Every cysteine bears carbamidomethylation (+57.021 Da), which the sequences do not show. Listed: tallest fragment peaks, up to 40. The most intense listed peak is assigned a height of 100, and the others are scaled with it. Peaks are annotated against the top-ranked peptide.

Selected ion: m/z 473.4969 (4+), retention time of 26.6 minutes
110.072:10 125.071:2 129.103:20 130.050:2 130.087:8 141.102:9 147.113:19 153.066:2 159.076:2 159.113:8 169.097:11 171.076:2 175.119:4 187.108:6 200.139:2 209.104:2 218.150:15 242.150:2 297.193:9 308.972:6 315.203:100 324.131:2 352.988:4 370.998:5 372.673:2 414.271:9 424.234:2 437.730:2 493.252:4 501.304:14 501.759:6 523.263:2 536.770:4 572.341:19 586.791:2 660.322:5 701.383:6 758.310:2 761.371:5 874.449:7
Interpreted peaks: 315.203: y3, 129.103: y1-H2O, 147.113: y1, 572.341: y6, 218.150: y2, 501.304: y5, 169.097: int PA, 110.072: H immonium, 141.102: int PA-CO, 414.271: y4, 297.193: y3-H2O, 130.087: y1-NH3, 159.113: int SV-CO, 874.449: b8, 701.383: y7, 501.759: b9++, 187.108: int SV, 660.322: b12++, 761.371: b7, 493.252: b9-NH3++, 200.139: y2-H2O, 242.150: y5-H2O++, 437.730: b8++, 586.791: b11-H2O++, 372.673: b7-NH3++, 523.263: b5, 159.076: int AS, 324.131: int DAH, 209.104: int AH
ID: KDAHATHLQSTEASVPAK 99%
Precursor error: -0.6 ppm; Matched intensity: 90%; Backbone bonds with an ion: 11 of 17; Observed mass: 1889.958 Da; Order taken from the database: K1-A5, T6-H7, S10-T11

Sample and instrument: Sample from Homo sapiens. Fragmented using HCD.